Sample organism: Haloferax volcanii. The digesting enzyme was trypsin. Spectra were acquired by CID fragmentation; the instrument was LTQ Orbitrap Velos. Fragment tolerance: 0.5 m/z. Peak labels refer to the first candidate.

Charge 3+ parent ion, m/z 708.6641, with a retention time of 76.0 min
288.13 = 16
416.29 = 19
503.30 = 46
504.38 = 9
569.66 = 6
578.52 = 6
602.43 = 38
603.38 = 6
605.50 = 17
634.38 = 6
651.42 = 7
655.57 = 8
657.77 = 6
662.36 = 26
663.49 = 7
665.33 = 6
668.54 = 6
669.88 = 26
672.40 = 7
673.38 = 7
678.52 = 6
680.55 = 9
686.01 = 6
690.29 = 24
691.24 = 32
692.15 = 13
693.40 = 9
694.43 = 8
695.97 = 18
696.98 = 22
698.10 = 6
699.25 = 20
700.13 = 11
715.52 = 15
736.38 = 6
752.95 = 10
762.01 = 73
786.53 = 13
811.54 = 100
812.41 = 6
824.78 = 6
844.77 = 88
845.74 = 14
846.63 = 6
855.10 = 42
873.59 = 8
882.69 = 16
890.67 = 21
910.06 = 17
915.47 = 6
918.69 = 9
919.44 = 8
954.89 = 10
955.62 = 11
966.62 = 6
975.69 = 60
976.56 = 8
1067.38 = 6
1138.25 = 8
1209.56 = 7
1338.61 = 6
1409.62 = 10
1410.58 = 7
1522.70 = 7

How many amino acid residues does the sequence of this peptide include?
Its length is 19 residues.

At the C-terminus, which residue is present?
Arginine (R)

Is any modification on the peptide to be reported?
No, there is none to report.

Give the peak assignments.
y2 at 288.13, y3 at 416.29, y4 at 503.30, y4 M+1 at 504.38, b10²⁺ at 569.66, y5 at 602.43, y5 M+1 at 603.38, b11²⁺ at 605.50, b12²⁺ at 669.88, y6 at 715.52, b14-H2O²⁺ at 752.95, b14²⁺ at 762.01, y7 at 786.53, b15²⁺ at 811.54, b16²⁺ at 855.10, y16²⁺ at 890.67, b17-H2O²⁺ at 910.06, y8 at 915.47, y17²⁺ at 954.89, b18-H2O²⁺ at 966.62, b18²⁺ at 975.69, b9 at 1067.38, b11 at 1209.56, b12 at 1338.61, b13 at 1409.62, b13 M+1 at 1410.58, b14 at 1522.70

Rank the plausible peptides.
1. NTEFSDDEEAAEAIVSQIR (almost certain)

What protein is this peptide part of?
Vitamin B12-dependent ribonucleotide reductase (JK351_13515, A0A8T5CFG5), residues 789 to 807 (other genes whose proteins hold it: 1).